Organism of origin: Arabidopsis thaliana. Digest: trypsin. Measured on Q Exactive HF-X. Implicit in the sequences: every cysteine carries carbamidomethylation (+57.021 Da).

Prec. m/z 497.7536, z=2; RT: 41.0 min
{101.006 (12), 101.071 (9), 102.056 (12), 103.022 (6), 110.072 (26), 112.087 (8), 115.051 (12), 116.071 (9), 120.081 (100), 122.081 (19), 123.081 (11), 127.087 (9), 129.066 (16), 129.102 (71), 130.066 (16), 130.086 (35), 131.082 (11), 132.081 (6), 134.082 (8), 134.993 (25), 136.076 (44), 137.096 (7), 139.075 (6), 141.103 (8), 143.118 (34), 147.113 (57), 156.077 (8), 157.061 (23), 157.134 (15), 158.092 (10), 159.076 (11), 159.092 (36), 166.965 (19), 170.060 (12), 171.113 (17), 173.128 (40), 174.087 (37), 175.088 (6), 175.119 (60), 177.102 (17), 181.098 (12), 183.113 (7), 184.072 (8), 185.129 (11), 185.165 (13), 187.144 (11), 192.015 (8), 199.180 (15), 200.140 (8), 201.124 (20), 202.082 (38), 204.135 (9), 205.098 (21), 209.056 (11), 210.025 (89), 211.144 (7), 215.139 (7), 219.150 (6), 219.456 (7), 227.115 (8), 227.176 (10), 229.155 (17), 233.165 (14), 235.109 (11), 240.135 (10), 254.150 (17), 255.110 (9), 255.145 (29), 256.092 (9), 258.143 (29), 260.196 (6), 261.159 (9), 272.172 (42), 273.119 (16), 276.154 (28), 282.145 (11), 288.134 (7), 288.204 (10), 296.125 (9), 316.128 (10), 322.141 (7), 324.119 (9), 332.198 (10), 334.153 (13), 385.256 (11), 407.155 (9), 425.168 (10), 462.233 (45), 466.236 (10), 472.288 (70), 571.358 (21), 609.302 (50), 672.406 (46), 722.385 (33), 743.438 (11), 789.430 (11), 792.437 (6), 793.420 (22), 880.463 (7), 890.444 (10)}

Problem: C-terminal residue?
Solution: Lysine, written K.

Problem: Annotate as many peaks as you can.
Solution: 147.113: y1 +K, 276.154: y2 +E, 462.233: y3 +W, 609.302: y4 +F, 722.385: y5 +L, 793.420: y6 +A, 880.463: y7 +S, 202.082: b2 +NS, 273.119: b3 +A, 129.102: y1-H2O, 130.086: y1-NH3, 258.143: y2-H2O, 184.072: b2-H2O, 255.110: b3-H2O, 256.092: b3-NH3, 174.087: a2, 332.198: ALF internal, 102.056: immonium E, 120.081: immonium F, 159.092: immonium W

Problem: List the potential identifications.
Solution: NSALFWEK (confident, 99%)

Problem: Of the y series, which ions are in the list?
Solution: y1, y2, y3, y4, y5, y6 and y7.

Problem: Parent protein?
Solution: High mobility group B protein 10 (HMGB10, Q9LTT3), residues 42 to 49; it is shared, with other genes numbering 2.

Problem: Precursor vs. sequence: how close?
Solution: Theory gives m/z 497.7533; the error is then +0.7 ppm.